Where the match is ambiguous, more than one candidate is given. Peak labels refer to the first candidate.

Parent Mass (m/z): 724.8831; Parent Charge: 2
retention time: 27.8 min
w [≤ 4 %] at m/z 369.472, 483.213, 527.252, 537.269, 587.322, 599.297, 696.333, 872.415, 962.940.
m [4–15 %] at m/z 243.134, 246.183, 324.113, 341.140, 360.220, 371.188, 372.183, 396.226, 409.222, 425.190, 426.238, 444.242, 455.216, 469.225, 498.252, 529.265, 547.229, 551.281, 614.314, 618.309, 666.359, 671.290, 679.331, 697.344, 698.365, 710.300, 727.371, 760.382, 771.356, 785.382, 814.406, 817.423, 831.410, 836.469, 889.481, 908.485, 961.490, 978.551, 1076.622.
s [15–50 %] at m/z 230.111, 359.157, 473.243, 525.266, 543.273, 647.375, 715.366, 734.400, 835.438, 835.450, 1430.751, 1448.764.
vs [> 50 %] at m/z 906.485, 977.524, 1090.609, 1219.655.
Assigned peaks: {"b2": 230.111, "int EI": 243.134, "y2": 246.183, "b3-H2O": 341.140, "b3": 359.157, "y3": 360.220, "y8-H2O^2": 409.222, "b4-NH3": 455.216, "b5-H2O": 525.266, "b5": 543.273, "b6": 614.314, "y6": 647.375, "b7-H2O": 697.344, "b7": 715.366, "y7": 734.400, "b8-NH3": 785.382, "y8": 835.450, "b9-NH3": 872.415, "y9": 906.485, "y10": 977.524, "y11": 1090.609, "y12": 1219.655, "p": 1448.764}
Top candidate: TQEIAATSSTVNVK
ID confidence: 99%
Elemental formula: C60H105N17O24 | Precursor error: -0.1 ppm | Share of listed intensity explained: 70% | Backbone bonds with an ion: 9 of 13 | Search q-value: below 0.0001 | Species: Flavobacterium johnsoniae | Measured neutral mass: 1447.752 Da | Order taken from the database: T1-Q2, S9-V11, V13-K14

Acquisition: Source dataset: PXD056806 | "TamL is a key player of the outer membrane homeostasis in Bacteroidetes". This one is from Flavobacterium johnsoniae. Sample conditions: medium: CYE medium. Enzymatic digestion was performed using trypsin. Acquired on timsTOF Pro.